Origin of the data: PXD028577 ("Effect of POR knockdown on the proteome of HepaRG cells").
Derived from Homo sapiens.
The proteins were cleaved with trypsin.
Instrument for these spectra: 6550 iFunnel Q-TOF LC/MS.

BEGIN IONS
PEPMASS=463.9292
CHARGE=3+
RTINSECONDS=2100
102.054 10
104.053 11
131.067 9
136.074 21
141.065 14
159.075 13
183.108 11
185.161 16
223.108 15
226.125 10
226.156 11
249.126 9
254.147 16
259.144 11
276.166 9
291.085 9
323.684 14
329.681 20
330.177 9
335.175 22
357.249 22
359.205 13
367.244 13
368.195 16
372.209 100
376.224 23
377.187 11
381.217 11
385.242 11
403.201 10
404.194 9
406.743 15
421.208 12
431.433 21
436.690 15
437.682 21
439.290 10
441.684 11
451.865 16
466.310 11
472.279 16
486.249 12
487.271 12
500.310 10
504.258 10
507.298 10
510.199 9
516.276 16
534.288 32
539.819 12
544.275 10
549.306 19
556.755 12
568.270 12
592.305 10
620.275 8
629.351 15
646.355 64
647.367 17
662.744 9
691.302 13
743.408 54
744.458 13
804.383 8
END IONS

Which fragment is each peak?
{"y3": 335.175, "y5": 549.306, "y6": 646.355, "y6 2+": 323.684, "y7": 743.408, "y7 2+": 372.209, "b3": 376.224, "b5": 534.288, "b6": 647.367, "y2-NH3 2+": 131.067, "b5-H2O": 516.276, "int ISAI": 385.242, "int TLGM": 403.201, "M immonium": 104.053, "Y immonium": 136.074}

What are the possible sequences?
YVISAIPPTLGMK, 0.99

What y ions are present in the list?
y3, y5, y6 and y7.

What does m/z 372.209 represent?
m/z 372.209 represents y7 2+, namely the last 7 residues (PPTLGMK), charge 2+.

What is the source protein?
Amine oxidase [flavin-containing] B (MAOB, P27338), residues 259 to 271.